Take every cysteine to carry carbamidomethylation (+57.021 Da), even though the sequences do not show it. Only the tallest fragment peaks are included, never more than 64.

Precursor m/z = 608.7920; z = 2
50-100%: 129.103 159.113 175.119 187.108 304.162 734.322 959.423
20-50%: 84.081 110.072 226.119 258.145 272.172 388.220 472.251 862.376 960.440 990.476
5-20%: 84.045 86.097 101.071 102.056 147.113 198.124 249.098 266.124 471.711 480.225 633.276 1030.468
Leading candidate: SVAPQTSCPNR 99%
PTMs: only the fixed ones
Share of listed intensity explained: 52%
Protein: Isoform 3 of Ankyrin repeat and sterile alpha motif domain-containing protein 1B (Anks1b, Q8BIZ1-3)
Taxon: Mus musculus
Measured neutral mass: 1215.569 Da
Order not shown by the fragments: S1-V2, S7-N10
Matched peaks: {"Q-NH3 immonium": 84.045, "Q immonium": 101.071, "a_2": 159.113, "y_1": 175.119, "b_2": 187.108, "internal-PQ-CO": 198.124, "internal-PQ": 226.119, "b_3": 258.145, "y_8-NH3²⁺": 471.711, "y_8²⁺": 480.225, "y_5": 633.276, "y_6": 734.322, "y_7": 862.376, "y_8": 959.423, "y_9": 1030.468}

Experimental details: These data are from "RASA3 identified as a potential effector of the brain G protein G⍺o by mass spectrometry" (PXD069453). The sample is from Mus musculus. Whole brain lysate pretreated with GDP or GTPγS; anti-Gαo or control IgG crosslinked-bead IP; short SDS-PAGE gel plug, in-gel trypsin digestion; nanoACQUITY UPLC C18, Q Exactive Plus DDA HCD. Sample details: material: whole brain lysate immunoprecipitate; treatment: anti-Gαo IP, GDP; dose: 100 µM nucleotide; extract: gel plug in-gel tryptic digest. Proteolytic enzyme: trypsin. The mass spectrometer used for acquisition was Q Exactive Plus.